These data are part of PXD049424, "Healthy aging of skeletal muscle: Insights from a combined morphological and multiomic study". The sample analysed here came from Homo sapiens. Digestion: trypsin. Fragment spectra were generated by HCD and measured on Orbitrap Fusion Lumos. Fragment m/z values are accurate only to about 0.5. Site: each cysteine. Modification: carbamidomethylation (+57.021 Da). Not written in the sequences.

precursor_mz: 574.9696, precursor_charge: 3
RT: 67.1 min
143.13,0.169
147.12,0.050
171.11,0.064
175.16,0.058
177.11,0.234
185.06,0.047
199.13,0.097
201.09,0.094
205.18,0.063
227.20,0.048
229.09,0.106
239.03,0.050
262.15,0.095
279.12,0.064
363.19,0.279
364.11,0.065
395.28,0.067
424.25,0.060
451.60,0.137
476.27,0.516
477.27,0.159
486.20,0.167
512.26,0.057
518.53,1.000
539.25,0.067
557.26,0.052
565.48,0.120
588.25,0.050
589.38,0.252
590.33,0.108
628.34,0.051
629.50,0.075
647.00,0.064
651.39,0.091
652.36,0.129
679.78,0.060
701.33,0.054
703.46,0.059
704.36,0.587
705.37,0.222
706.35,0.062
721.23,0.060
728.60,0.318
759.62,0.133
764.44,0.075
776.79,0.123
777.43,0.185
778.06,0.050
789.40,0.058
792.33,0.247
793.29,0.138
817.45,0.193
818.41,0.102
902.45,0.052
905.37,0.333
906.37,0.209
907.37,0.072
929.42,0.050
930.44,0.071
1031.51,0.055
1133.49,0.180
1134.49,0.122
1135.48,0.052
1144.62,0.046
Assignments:
mz,ion
175.16,y(1) +R
262.15,y(2) +S
363.19,y(3) +T
476.27,y(4) +I
589.38,y(5) +I
704.36,y(6) +D
817.45,y(7) +L
930.44,y(8) +I
759.62,y(14)++
205.18,b(2) +GF
721.23,b(7)
792.33,b(8) +A
905.37,b(9) +I
1133.49,b(11) +LD
177.11,a(2)
364.11,y(3) 13C
477.27,y(4) 13C
590.33,y(5) 13C
705.37,y(6) 13C
793.29,b(8) 13C
818.41,y(7) 13C
906.37,b(9) 13C
1134.49,b(11) 13C
Ranked matches:
* GFGSDKEAILDIITSR isolated at M+1 [0.80]
* another sequence or form [0.20]
Neutral mass: 1721.887 Da (M+1 peak)